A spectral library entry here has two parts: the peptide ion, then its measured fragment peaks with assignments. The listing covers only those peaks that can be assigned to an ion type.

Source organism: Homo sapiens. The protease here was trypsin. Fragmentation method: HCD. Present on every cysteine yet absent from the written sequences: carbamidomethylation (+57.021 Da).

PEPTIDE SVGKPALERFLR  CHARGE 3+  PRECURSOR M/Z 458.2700
120.081(81) imm. F
129.112(13) imm. R
159.113(712) a2
169.097(73) b2-18
175.119(133) y1
186.124(214) GK internal
187.107(67) b2
296.189(45) y4^2
411.226(18) PALE internal
435.270(41) y3
452.770(22) y7^2
492.785(109) y8-17^2
501.298(999) y8^2
565.348(48) y9^2
584.853(13) y10-18^2
585.345(49) y10-17^2
585.847(50) y10-17^2 isotope
591.368(19) y4
593.856(995) y10^2
703.385(19) y5-17
816.476(47) y6-17
984.558(96) y8-17
1001.587(20) y8
Confidence in the match: fairly confident

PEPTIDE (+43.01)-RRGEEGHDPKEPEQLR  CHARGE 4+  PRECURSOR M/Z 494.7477
158.092(31) y1-17
175.119(151) y1
200.112(20) b1
209.091(20) EP-18 internal
226.155(353) PK internal
227.103(22) EP internal
253.093(33) HD internal
288.205(26) y2
321.682(65) y5^2
327.479(24) b8^3
327.652(21) b5-17^2
336.165(37) b5^2
355.160(48) PEQ internal
355.198(239) PKE internal
364.675(38) b6^2
402.531(24) b10^3
416.260(136) y3
424.694(91) b7-17^2
433.205(203) b7^2
445.547(93) b11^3
450.251(21) y7^2
482.205(645) b8-17^2
490.718(912) b8^2
498.777(166) y8^2
525.257(34) b4-17
527.297(21) y4-18
545.306(74) y4
625.331(26) y5-17
642.356(999) y5
711.317(73) b6-17
753.393(72) y6-18
771.398(431) y6
899.500(69) y7
Confidence in the match: confident